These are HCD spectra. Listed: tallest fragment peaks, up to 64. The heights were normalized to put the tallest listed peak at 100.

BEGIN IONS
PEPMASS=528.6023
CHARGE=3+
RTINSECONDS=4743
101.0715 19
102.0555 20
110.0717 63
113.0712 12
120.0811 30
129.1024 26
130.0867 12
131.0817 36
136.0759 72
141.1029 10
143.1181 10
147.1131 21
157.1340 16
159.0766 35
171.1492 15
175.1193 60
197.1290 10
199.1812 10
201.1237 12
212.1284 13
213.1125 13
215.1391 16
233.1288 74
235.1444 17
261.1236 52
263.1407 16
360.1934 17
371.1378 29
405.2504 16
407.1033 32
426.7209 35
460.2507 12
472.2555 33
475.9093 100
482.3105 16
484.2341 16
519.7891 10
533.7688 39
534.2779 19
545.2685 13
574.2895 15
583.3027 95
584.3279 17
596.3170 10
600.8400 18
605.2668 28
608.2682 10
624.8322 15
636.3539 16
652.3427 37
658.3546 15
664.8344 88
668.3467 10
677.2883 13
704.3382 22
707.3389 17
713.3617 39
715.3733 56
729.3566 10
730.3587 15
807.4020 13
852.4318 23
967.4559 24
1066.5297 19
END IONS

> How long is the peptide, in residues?
Length: 15 residues.

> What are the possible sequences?
ASPYVVDHGESGPLR (high)

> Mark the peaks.
* 175.1193 = y1
* 658.3546 = y6
* 715.3733 = y7
* 852.4318 = y8
* 426.7209 = y8 2+
* 967.4559 = y9
* 484.2341 = y9 2+
* 1066.5297 = y10
* 533.7688 = y10 2+
* 583.3027 = y11 2+
* 664.8344 = y12 2+
* 713.3617 = y13 2+
* 475.9093 = y13 3+
* 159.0766 = b2
* 131.0817 = a2
* 233.1288 = internal-PY-CO
* 235.1444 = internal-YV-CO
* 261.1236 = internal-PY
* 263.1407 = internal-YV
* 360.1934 = internal-PYV
* 574.2895 = internal-PYVVD
* 102.0555 = imm(E)
* 110.0717 = imm(H)
* 136.0759 = imm(Y)